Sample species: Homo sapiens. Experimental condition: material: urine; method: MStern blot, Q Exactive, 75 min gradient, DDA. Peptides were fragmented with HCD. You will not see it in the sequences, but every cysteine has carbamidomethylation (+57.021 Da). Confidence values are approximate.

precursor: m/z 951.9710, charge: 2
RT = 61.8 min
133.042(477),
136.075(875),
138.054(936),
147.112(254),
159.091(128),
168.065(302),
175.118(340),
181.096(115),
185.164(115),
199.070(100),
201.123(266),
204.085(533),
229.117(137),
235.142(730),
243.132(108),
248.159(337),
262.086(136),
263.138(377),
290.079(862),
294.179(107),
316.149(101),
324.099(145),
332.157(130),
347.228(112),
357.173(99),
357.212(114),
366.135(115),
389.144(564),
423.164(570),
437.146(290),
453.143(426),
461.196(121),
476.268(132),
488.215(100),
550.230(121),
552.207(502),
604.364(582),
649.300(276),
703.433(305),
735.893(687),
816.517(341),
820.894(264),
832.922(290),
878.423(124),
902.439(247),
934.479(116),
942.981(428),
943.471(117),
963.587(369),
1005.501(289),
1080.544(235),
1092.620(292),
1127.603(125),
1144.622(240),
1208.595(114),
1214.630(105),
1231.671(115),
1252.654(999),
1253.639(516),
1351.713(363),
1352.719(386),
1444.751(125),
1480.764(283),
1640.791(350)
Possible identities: {"VYCEVCEFLVKEVTK": "near certain"}
PTMs: only the fixed ones; Explained intensity: 62%; Backbone bonds with an ion: 14 of 14; Taxon: Homo sapiens; Measured neutral mass: 1901.927 Da; Order not shown by the fragments: none
Marked peaks:
133.04: Imm-C(cam)
136.08: Imm-Y
147.11: y1
201.12: int VT
229.12: int EV
235.14: a2
248.16: y2
262.09: int CE-28
263.14: b2
290.08: int CE
324.10: int YC
347.23: y3
357.21: int VKE
389.14: int CEV
423.16: b3
437.15: int CEF
453.14: int YCE
476.27: y4
550.23: int CEFL
552.21: b4
604.36: y5
703.43: y6
816.52: y7
820.89: y13^2
902.44: y14^2
963.59: y8
1092.62: y9
1252.65: y10
1351.71: y11
1352.72: y11 M+1
1480.76: y12
1640.79: y13